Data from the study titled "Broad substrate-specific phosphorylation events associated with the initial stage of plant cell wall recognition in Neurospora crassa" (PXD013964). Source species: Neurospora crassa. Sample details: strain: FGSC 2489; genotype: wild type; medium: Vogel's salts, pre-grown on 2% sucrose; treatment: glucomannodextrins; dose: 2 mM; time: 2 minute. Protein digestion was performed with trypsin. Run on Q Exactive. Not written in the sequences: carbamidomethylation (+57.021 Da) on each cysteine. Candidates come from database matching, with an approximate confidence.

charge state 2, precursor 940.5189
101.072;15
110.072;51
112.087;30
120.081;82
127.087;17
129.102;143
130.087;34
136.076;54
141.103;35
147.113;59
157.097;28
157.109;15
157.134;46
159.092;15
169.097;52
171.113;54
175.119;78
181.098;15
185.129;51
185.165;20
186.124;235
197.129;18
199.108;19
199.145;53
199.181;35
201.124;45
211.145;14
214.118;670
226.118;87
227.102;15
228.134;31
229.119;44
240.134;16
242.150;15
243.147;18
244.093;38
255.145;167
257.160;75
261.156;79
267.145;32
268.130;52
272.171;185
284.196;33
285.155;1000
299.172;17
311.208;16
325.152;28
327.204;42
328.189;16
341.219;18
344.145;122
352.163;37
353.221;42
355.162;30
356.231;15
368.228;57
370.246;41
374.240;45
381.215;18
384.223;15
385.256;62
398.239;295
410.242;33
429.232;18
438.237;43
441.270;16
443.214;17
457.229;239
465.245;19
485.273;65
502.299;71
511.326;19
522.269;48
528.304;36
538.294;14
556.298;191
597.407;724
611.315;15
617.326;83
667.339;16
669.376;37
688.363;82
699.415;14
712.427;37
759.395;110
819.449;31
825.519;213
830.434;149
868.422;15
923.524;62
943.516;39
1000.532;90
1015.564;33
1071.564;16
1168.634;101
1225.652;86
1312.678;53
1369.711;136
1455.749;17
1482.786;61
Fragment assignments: Imm-Q = 101.072 | y1-H2O = 129.102 | y1-NH3 = 130.087 | int PA-CO = 141.103 | y1 = 147.113 | int AI-CO = 157.134 | int PA = 169.097 | int VA = 171.113 | int AI = 185.129 | a2 = 186.124 | b2 = 214.118 | int GPA = 226.118 | int LN = 228.134 | int QL = 242.150 | y2-H2O = 243.147 | int DQ = 244.093 | a3 = 257.160 | y2 = 261.156 | b3-H2O = 267.145 | b3-NH3 = 268.130 | int VAI = 284.196 | b3 = 285.155 | int LAAA = 327.204 | y3-H2O = 356.231 | a4 = 370.246 | y3 = 374.240 | b4-NH3 = 381.215 | b4 = 398.239 | int PAGLA = 410.242 | y4-NH3 = 485.273 | y4 = 502.299 | b5 = 511.326 | y5 = 617.326 | y6 = 688.363 | y7 = 759.395 | y8 = 830.434 | y9 = 943.516 | y10 = 1000.532 | y11 = 1071.564 | y12 = 1168.634 | y13 = 1225.652 | y14 = 1312.678 | y15 = 1369.711 | y16 = 1482.786
Peptide call: NVAIIGSGPAGLAAADQLNK
ID confidence: firm
Runners-up: none found
Formula: C81H138N24O27 | Calculated monoisotopic mass: 1879.0163 Da | Explained intensity: 57% | Bond coverage: 18 of 19 | Taxon: Neurospora crassa